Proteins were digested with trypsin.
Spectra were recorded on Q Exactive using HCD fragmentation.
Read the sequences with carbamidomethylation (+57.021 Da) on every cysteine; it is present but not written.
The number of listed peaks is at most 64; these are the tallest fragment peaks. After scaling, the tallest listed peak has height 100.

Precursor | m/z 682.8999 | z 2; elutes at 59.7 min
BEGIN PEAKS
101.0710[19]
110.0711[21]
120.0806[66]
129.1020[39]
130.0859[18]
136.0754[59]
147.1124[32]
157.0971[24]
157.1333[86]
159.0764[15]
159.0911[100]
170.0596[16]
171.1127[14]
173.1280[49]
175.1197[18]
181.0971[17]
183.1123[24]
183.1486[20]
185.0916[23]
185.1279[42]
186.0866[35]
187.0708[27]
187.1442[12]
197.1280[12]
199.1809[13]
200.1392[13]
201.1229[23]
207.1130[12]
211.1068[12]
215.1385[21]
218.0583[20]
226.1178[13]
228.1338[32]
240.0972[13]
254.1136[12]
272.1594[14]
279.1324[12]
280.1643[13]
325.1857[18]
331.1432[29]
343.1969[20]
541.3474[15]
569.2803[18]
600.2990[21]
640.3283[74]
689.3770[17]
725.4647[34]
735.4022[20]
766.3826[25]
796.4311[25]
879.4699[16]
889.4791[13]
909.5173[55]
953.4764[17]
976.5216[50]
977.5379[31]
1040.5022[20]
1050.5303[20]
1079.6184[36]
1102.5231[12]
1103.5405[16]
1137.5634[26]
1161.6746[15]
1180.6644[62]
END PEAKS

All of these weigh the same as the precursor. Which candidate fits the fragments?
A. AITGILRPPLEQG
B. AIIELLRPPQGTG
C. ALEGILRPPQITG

Option A: AITGILRPPLEQG. The counts of b and y ions that match are 8 for A, 2 for B and 2 for C.

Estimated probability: 0.99
Peak identities: 640.3283 y6, 796.4311 y7, 909.5173 y8, 1079.6184 y10, 1180.6644 y11, 185.1279 b2, 343.1969 b4, 725.4647 b7, 186.0866 y2-H2O, 187.0708 y2-NH3, 325.1857 b4-H2O, 157.1333 a2, 272.1594 int(ITG), 101.0710 imm(Q)